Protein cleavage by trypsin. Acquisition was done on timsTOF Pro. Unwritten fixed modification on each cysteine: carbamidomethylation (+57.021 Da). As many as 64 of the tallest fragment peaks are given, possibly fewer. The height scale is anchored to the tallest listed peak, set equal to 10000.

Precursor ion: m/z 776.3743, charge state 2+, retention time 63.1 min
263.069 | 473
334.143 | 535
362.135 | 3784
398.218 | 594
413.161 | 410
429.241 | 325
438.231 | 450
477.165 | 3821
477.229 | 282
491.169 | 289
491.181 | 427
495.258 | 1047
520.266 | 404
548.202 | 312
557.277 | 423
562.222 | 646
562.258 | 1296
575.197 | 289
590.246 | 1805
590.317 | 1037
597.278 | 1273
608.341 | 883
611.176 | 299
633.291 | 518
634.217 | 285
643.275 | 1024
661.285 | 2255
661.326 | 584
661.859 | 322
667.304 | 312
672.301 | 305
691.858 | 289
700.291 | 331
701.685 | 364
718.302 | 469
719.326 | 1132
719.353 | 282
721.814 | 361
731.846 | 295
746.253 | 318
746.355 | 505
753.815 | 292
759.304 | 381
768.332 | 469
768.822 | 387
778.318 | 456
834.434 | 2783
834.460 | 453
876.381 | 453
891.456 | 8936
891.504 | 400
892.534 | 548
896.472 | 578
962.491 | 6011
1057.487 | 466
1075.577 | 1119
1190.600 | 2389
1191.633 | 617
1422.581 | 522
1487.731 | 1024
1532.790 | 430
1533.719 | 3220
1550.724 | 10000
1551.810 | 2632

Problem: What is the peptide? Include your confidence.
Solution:
1. M[+15.9949]DVDLAGPEIGFGSK (confidence 99%)

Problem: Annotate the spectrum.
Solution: 263.069 is b2; 334.143 is a3; 362.135 is b3; 438.231 is y4; 477.165 is b4; 495.258 is y5; 590.246 is b5; 608.341 is y6; 633.291 is a6; 643.275 is b6-H2O; 661.285 is b6; 700.291 is b7-H2O; 718.302 is b7; 834.434 is y8; 891.456 is y9; 962.491 is y10; 1057.487 is b10; 1075.577 is y11; 1190.600 is y12

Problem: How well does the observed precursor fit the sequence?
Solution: The error is +3.5 ppm relative to the theoretical m/z of 776.3716.